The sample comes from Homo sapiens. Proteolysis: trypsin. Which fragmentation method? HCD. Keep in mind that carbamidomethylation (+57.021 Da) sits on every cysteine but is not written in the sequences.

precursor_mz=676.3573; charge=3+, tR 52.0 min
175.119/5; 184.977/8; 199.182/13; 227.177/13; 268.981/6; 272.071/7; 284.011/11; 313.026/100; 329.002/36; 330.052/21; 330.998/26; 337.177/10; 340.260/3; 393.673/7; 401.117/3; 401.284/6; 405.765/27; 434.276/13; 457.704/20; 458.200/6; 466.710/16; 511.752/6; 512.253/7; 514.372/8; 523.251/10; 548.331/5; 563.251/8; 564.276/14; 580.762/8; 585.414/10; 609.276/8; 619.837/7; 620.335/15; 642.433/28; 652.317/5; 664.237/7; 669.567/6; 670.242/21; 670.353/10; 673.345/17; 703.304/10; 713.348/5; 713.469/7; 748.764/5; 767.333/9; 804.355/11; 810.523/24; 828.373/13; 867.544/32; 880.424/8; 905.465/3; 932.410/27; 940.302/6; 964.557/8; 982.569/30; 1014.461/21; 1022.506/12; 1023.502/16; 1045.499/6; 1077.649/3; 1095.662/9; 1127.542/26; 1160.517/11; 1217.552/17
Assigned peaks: 175.12 y1 +R, 401.28 y3 +LL, 514.37 y4 +L, 585.41 y5 +A, 642.43 y6 +G, 713.47 y7 +A, 810.52 y8 +P, 405.77 y8²⁺, 867.54 y9 +G, 434.28 y9²⁺, 982.57 y10 +D, 1095.66 y11 +L, 548.33 y11²⁺, 703.30 b7, 804.36 b8 +T, 932.41 b9 +Q, 466.71 b9²⁺, 1045.50 b10 +L, 523.25 b10²⁺, 1160.52 b11 +D, 580.76 b11²⁺, 1217.55 b12 +G, 609.28 b12²⁺, 964.56 y10-H2O, 1077.65 y11-H2O, 393.67 b8-H2O²⁺, 457.70 b9-H2O²⁺, 458.20 b9-NH3²⁺, 670.35 precursor-H2O³⁺, 199.18 int LL-CO, 227.18 int LL, 340.26 int LLL
First choice: ASDRSN[+0.9840]ATQLDGPAGALLLR
Match probability: 99%
PTMs: deamidation on N6
Chemical formula: C84H143N27O31
Calculated mass: 2026.0443 Da
Mass error: +2.8 ppm
Explained intensity: 47%
Bonds covered: 12 of 19
Source protein: Vasopressin-neurophysin 2-copeptin (AVP, P01185)
Protein positions: 126-145
Residues whose order the peaks leave open: A1-A7